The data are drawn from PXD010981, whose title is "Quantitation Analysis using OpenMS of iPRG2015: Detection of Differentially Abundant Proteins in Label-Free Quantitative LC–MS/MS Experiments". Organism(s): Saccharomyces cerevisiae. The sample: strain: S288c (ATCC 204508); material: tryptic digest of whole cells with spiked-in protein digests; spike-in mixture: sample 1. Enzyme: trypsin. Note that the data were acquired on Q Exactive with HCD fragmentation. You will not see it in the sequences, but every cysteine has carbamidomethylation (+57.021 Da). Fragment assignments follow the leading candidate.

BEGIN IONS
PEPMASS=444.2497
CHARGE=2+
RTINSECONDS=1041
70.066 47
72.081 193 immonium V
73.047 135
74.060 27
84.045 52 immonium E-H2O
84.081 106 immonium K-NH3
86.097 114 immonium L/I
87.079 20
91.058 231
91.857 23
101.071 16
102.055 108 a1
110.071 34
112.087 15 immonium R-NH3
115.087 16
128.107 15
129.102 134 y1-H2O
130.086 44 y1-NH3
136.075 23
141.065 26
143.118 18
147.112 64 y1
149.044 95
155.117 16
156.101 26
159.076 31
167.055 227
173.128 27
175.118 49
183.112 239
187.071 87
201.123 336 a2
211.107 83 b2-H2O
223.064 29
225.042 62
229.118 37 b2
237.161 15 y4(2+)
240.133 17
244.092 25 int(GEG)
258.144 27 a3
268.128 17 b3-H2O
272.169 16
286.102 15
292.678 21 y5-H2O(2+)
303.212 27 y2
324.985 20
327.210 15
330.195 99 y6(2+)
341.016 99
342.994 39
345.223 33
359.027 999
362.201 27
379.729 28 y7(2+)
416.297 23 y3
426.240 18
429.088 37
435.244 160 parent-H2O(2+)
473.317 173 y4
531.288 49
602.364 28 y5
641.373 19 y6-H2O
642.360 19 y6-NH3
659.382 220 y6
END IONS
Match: EVGEGIRK [almost certain, 99%]
Monoisotopic mass: 886.4872 Da | Cleavages seen: 7 of 7 | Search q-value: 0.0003 | From protein: NADPH-dependent aldose reductase GRE3 (GRE3, P38715) | Residues the ladder does not order: none